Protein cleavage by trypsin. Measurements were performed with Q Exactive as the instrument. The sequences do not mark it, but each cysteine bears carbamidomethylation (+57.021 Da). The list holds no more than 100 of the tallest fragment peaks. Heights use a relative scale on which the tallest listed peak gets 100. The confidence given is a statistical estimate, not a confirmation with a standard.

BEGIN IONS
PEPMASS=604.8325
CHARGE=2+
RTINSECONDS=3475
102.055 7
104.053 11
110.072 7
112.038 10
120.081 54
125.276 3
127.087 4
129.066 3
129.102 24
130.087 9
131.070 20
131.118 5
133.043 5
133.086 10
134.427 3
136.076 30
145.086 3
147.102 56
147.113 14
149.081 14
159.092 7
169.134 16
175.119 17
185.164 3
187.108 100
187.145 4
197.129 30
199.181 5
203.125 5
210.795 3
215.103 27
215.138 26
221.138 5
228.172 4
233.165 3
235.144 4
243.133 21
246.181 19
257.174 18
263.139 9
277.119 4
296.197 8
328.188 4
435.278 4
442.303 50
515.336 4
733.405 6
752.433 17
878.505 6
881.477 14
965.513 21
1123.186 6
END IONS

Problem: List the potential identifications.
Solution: DVIEFYPVVK
Estimated confidence: 0.99

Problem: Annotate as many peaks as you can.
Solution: 147.11 = y1; 246.18 = y2; 442.30 = y4; 752.43 = y6; 881.48 = y7; 215.10 = b2; 328.19 = b3; 129.10 = y1-H2O; 130.09 = y1-NH3; 228.17 = y2-H2O; 187.11 = a2; 169.13 = PV-CO internal; 197.13 = PV internal; 215.14 = IE-CO internal; 243.13 = IE internal; 277.12 = EF internal; 296.20 = PVV internal; 102.06 = immonium E; 120.08 = immonium F; 136.08 = immonium Y

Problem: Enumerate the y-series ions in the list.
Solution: y1, y2, y4, y6 and y7.

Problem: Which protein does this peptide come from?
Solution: OmpA protein (TPE_0484, S5ZSC2, Treponema pedis), residues 817 to 826.

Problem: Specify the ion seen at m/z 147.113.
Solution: At m/z 147.113: y1, corresponding to the last residue (K), charge 1+.